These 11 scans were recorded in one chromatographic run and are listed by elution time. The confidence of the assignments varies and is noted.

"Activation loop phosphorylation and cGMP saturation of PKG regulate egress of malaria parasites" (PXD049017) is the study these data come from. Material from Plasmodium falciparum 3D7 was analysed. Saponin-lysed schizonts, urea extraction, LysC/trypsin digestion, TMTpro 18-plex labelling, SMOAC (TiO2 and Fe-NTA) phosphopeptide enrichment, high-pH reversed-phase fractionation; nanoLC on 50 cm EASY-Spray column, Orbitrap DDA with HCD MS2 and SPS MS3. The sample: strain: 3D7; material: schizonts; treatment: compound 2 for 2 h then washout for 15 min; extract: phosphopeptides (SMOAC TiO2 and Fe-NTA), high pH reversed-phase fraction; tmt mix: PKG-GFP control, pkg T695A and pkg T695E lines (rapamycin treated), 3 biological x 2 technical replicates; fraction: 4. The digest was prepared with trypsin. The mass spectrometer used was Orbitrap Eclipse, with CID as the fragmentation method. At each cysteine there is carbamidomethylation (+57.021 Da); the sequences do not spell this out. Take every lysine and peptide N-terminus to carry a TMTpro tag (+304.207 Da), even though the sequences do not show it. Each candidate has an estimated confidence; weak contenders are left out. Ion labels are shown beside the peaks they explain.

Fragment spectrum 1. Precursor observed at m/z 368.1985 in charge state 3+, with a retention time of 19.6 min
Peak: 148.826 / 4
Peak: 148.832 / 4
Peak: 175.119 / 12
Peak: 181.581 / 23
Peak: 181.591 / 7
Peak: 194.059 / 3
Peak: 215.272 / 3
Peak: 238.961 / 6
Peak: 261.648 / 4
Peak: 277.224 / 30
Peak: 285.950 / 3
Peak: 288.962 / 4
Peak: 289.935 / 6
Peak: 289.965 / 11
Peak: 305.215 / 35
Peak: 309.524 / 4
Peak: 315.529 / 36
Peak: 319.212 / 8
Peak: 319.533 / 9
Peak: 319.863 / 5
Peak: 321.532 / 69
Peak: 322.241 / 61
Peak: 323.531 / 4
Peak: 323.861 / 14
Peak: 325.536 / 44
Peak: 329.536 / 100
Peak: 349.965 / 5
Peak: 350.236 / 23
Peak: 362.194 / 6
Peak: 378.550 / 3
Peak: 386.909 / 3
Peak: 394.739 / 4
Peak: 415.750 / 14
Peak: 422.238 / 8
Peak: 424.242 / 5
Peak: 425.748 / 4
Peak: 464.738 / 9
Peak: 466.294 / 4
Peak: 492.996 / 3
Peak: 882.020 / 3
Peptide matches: no confident match

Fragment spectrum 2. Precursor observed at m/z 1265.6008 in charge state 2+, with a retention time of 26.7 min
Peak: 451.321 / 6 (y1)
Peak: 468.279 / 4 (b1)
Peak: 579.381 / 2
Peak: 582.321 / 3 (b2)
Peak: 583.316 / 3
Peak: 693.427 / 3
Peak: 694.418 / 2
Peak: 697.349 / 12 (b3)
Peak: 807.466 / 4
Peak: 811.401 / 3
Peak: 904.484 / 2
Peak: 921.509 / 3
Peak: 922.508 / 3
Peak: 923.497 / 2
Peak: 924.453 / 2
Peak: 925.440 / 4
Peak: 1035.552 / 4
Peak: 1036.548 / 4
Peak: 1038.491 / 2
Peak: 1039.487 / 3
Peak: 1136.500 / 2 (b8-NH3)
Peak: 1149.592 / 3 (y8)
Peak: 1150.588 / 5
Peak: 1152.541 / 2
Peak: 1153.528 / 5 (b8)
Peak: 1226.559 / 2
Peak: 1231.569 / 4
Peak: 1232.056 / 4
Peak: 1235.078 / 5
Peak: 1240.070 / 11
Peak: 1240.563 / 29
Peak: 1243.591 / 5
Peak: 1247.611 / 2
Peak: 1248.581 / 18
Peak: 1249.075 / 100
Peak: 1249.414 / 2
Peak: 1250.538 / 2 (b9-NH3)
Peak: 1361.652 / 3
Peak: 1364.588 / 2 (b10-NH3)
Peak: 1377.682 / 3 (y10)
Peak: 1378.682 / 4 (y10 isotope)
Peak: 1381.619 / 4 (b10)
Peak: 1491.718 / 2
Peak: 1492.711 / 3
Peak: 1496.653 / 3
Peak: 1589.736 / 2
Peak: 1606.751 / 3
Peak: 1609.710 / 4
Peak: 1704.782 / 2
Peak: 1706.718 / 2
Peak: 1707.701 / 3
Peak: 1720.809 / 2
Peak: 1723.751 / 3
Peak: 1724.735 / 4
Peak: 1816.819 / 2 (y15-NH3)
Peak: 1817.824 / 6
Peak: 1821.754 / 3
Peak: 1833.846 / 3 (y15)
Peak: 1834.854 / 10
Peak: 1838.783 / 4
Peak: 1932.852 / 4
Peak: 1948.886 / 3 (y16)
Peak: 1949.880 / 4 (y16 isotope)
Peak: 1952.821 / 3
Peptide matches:
1. YNDGNNNGNNQNNGGNNK, likely

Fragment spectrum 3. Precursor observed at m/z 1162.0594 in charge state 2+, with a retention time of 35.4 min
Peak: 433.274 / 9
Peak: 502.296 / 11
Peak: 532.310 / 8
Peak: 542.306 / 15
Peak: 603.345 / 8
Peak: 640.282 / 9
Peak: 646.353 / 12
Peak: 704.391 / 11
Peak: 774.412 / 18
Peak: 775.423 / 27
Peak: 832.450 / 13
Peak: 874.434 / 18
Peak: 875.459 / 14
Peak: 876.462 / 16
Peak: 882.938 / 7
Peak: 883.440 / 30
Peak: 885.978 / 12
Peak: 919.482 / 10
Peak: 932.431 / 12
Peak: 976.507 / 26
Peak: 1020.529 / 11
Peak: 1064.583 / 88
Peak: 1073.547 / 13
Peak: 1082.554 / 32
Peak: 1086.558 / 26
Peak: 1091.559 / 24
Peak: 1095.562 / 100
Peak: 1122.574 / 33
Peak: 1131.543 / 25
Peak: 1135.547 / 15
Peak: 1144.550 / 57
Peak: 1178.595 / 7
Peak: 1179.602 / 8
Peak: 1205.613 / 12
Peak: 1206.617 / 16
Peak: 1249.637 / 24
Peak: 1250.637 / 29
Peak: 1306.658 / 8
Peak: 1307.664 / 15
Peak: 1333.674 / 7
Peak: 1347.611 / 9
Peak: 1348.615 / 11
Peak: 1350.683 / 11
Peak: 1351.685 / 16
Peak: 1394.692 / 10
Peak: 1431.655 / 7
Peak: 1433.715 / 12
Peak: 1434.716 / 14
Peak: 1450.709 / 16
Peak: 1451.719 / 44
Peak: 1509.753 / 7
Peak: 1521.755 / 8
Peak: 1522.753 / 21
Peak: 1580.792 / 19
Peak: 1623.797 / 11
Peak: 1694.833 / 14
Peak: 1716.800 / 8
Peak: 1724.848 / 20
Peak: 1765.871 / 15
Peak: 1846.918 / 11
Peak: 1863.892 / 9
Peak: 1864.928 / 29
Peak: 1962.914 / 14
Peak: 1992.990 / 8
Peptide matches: no confident match

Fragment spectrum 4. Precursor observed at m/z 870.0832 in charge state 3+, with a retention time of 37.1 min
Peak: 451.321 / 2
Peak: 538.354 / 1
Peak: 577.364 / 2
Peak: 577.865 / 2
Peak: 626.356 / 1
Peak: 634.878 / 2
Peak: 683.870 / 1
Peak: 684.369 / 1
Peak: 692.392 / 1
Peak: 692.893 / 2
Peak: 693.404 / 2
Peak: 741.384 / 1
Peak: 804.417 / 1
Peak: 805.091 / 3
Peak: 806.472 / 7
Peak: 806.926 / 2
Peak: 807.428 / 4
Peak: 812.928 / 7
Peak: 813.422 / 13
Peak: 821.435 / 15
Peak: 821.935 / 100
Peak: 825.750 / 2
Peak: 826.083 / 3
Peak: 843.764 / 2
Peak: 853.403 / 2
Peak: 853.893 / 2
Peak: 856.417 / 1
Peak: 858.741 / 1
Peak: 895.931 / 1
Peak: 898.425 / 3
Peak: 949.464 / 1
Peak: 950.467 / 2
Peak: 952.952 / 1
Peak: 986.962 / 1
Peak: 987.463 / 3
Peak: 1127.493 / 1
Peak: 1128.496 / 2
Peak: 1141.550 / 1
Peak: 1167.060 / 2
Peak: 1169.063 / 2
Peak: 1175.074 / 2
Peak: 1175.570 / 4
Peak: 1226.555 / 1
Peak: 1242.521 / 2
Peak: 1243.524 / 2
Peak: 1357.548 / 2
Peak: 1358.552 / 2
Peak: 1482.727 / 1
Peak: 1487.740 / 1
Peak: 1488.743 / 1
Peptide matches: no reliable match

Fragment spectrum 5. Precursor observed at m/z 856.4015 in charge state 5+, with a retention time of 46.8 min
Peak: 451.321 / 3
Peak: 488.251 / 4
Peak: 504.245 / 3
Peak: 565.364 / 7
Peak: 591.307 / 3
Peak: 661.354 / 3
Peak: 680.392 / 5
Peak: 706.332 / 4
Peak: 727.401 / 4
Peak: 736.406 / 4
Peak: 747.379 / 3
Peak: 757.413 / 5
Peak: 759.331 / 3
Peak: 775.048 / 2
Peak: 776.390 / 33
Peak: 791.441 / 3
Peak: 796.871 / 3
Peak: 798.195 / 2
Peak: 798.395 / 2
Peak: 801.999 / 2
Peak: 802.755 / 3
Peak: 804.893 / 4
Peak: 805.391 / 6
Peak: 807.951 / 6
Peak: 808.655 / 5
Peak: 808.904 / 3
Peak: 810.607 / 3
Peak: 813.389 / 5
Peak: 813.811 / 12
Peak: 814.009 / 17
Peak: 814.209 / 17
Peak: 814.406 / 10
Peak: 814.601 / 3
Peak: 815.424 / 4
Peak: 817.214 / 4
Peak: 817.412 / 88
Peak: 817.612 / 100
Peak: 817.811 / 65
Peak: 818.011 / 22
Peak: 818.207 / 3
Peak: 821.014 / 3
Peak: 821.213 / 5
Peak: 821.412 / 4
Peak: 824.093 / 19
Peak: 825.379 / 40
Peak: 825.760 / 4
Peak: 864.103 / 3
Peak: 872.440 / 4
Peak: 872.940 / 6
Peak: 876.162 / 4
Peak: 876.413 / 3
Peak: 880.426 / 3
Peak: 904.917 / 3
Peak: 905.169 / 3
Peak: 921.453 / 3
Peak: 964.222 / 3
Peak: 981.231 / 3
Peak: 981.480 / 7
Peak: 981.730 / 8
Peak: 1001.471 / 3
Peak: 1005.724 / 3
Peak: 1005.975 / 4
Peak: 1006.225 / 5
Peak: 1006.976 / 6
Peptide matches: unassigned

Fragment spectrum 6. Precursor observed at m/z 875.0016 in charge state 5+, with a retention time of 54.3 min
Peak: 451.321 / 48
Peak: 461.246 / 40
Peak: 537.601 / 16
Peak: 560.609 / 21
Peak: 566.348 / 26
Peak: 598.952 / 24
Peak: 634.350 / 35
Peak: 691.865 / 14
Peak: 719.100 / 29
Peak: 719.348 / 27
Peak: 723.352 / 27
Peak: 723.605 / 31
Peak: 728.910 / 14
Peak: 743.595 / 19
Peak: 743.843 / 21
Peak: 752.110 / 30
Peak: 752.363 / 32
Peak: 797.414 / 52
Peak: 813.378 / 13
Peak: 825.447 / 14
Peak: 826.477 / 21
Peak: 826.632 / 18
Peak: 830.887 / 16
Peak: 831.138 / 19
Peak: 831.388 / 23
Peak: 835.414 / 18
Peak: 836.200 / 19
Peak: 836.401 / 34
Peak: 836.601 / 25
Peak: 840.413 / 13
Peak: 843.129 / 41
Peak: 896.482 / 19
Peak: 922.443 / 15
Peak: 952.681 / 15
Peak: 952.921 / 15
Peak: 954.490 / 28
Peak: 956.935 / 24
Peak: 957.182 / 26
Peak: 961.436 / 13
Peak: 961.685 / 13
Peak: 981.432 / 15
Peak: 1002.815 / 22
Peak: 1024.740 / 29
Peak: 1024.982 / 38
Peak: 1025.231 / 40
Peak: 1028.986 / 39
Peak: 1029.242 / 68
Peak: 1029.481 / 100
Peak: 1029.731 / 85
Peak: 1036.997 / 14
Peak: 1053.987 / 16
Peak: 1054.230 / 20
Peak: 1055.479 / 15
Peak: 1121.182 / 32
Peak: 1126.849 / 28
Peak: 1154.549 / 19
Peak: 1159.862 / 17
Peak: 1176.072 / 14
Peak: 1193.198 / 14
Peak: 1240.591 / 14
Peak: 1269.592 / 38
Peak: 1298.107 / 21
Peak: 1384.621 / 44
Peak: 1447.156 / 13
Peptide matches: no peptide assigned

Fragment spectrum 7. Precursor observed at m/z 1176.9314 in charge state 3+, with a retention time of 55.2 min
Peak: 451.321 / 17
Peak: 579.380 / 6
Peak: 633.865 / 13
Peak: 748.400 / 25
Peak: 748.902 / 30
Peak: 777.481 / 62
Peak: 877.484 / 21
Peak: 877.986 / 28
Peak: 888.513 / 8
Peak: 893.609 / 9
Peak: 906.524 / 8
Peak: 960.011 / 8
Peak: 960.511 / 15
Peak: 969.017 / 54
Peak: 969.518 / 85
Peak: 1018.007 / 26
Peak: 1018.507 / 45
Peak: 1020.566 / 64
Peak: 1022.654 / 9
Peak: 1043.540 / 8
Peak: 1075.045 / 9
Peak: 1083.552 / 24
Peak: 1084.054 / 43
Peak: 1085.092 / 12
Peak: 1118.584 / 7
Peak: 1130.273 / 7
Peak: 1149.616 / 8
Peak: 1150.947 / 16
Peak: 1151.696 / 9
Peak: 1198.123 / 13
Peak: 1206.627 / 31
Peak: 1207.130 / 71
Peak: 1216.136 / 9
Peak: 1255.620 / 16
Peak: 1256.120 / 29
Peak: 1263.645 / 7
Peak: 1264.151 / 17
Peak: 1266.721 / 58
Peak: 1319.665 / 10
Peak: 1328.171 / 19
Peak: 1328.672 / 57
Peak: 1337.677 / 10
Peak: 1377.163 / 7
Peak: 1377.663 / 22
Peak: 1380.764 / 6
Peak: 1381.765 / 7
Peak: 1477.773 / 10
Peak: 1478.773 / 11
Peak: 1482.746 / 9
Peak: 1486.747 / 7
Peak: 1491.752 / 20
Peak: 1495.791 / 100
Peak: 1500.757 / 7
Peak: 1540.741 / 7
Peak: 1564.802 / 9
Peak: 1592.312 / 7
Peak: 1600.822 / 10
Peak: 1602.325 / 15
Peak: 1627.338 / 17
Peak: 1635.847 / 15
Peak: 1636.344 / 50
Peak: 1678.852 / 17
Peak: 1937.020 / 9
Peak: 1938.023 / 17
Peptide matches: none found

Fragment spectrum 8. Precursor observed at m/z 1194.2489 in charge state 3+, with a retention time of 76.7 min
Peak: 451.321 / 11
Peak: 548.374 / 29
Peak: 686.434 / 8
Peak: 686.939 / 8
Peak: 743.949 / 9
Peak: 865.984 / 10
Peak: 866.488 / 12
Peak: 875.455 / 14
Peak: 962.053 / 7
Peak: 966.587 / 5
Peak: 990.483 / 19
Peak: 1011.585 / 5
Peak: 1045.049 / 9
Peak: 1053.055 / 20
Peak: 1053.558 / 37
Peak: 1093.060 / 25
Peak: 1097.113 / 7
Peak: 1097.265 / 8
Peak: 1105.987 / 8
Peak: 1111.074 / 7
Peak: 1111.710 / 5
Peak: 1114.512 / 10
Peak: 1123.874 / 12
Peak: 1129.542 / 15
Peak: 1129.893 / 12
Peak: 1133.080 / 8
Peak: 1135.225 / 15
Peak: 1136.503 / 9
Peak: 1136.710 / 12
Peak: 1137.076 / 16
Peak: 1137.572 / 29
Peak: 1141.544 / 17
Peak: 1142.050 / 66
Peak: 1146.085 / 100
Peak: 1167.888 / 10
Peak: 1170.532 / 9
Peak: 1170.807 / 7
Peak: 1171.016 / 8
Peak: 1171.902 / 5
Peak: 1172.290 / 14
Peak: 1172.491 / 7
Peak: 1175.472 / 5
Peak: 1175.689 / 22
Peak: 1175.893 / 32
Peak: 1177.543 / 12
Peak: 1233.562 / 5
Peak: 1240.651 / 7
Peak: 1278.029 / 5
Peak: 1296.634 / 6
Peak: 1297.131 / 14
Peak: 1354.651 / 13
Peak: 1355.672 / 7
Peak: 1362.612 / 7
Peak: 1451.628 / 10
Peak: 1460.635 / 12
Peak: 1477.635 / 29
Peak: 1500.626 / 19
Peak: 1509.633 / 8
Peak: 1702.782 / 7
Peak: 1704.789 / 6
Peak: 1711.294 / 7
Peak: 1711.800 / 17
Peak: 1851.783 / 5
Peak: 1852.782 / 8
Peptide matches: no reliable match
Several fragments fit a peptide of similar m/z: NNNIDDNEEDGTTDEDDLFNNKK [z=3] - y1 451.321, b5 875.455, b6 990.483, y4 1111.710, b8 1233.562, b9 1362.612, b10 1477.635, b14 1851.783

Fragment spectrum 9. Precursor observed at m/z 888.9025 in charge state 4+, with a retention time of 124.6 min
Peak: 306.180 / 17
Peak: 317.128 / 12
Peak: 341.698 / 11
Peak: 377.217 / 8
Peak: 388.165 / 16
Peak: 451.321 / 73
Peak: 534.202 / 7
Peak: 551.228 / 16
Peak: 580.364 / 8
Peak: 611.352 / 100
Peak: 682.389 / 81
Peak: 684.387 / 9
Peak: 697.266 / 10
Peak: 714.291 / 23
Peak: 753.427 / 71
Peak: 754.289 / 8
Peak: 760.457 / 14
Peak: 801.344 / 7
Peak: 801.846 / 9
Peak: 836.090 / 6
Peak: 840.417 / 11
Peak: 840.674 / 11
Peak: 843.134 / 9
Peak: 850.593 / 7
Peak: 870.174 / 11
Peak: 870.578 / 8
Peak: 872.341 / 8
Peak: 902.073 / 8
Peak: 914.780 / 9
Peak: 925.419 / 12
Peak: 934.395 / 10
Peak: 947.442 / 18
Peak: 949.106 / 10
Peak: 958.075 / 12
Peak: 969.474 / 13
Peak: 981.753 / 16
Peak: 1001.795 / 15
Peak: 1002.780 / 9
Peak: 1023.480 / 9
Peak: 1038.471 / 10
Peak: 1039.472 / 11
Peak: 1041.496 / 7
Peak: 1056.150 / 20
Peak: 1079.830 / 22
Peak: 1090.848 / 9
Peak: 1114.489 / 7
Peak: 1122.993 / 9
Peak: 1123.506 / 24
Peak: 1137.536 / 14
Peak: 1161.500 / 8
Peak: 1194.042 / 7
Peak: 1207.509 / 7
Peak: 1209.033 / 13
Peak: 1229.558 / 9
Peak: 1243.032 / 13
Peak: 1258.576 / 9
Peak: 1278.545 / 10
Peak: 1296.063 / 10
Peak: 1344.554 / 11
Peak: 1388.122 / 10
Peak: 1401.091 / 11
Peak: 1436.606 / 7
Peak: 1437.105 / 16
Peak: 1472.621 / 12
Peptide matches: no confident match

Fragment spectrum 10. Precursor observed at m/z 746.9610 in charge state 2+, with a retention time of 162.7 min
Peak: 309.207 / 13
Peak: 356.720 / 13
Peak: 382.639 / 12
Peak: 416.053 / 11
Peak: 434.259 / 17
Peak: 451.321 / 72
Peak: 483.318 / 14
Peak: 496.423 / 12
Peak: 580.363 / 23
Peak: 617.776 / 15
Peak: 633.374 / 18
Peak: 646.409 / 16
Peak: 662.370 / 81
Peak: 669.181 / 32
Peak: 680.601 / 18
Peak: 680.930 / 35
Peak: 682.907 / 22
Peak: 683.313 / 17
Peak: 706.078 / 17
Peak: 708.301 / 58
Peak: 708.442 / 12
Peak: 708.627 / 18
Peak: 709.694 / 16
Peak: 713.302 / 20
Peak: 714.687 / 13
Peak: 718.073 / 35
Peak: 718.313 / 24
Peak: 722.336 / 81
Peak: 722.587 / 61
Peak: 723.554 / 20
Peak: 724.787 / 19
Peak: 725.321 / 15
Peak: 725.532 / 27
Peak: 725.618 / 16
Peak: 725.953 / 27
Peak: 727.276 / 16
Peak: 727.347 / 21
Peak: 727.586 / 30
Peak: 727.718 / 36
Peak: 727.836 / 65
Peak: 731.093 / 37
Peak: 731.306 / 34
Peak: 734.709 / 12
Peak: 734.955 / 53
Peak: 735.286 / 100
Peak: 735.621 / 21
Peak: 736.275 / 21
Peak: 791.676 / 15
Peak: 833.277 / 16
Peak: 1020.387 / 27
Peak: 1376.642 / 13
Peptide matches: no confident match

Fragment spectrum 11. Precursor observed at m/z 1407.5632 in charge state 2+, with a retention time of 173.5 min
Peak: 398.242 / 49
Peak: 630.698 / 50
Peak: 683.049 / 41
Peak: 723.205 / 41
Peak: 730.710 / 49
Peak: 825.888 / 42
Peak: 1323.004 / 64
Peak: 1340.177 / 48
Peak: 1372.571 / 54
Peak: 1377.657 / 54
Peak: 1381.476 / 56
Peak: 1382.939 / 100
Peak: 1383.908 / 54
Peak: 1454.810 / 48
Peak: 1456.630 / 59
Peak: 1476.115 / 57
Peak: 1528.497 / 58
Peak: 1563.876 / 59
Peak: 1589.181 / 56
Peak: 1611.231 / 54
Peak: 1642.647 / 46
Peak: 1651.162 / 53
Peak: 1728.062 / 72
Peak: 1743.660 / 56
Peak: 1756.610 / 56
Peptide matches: unknown